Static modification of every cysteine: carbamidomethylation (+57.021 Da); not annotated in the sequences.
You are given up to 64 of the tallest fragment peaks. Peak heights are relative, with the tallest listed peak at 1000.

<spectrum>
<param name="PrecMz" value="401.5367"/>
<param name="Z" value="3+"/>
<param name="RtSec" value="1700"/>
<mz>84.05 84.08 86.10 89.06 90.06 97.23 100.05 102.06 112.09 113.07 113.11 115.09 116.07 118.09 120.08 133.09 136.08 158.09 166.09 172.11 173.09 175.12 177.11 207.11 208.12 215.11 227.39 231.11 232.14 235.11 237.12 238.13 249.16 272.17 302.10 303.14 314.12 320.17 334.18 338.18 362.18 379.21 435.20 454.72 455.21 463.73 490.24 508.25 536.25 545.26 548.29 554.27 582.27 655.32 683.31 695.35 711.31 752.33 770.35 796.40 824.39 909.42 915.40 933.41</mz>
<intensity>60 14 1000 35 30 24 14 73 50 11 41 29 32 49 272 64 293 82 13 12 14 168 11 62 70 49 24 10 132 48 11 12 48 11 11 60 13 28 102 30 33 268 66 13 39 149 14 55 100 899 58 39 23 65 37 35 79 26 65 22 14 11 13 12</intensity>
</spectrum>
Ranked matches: {"IYRDFEFGR": "99%"}
PTMs: none | Precursor mass error: +0.2 ppm | Cleavages seen: 8 of 8 | Protein match: Alkaline phosphatase (MXAN_1389, Q1DCH7) | Position in protein: 342-350 | Residues whose order the peaks leave open: none
Ion assignments:
ion	m/z
y1	175.12
y2	232.14
y3	379.21
y4	508.25
y5	655.32
y6	770.35
y7++	463.73
y8++	545.26
b4	548.29
b5	695.35
b6	824.39
y1-NH3	158.09
y2-NH3	215.11
y3-NH3	362.18
y4-H2O	490.24
y6-H2O	752.33
y7-NH3	909.42
y7-H2O++	454.72
y7-NH3++	455.21
y8-H2O++	536.25
a2	249.16
a6	796.40
YR internal	320.17
YRD internal	435.20
YRDF internal	582.27
imm(E-H2O)	84.05
imm(L/I)	86.10
imm(E)	102.06
imm(R-NH3)	112.09
imm(F)	120.08
imm(Y)	136.08

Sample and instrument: The sample derives from Myxococcus xanthus DK 1622. Proteolysis: trypsin. Spectrometer: Q Exactive.